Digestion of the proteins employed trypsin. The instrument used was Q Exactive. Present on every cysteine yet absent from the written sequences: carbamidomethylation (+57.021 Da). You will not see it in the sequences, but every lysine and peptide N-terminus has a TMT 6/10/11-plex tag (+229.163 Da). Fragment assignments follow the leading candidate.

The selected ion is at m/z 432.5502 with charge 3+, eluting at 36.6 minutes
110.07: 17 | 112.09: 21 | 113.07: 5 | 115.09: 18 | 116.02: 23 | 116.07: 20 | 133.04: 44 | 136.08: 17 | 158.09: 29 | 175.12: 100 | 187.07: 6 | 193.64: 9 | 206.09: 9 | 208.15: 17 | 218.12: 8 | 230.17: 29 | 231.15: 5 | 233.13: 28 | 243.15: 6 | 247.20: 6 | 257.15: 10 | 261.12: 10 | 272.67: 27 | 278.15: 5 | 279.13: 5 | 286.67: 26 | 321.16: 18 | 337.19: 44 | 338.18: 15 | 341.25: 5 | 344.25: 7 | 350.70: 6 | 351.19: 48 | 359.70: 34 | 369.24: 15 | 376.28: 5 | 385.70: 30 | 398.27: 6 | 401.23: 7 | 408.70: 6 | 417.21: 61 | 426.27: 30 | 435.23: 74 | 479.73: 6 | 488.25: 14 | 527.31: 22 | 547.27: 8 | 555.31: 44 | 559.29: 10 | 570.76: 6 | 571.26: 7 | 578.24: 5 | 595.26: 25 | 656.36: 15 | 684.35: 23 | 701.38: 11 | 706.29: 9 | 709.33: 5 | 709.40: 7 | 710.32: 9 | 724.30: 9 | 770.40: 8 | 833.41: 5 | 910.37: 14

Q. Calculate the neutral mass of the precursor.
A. The m/z less the proton mass (1.00728), all multiplied by 3, is 1294.629 Da.

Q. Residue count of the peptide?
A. Number of residues: 8.

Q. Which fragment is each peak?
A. {"112.09": "imm. R-NH3", "133.04": "imm. C(cam)", "136.08": "imm. Y", "158.09": "y1-NH3", "175.12": "y1", "187.07": "GE internal", "193.64": "b1(2+)", "218.12": "y3(2+)", "230.17": "intact tag", "233.13": "PY-CO internal", "261.12": "PY internal", "286.67": "b3(2+)", "321.16": "y2-NH3", "338.18": "y2", "351.19": "b4(2+)", "426.27": "b2-NH3", "435.23": "y3", "479.73": "b6(2+)", "555.31": "b3-NH3", "578.24": "y4-NH3", "595.26": "y4", "684.35": "b4-NH3", "701.38": "b4", "706.29": "y5-H2O", "724.30": "y5", "910.37": "y7"}

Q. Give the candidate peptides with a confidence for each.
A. RGEECPYR 99%

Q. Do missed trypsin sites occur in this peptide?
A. 1 left uncut: after R1.

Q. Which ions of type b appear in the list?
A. b1, b3, b4 and b6.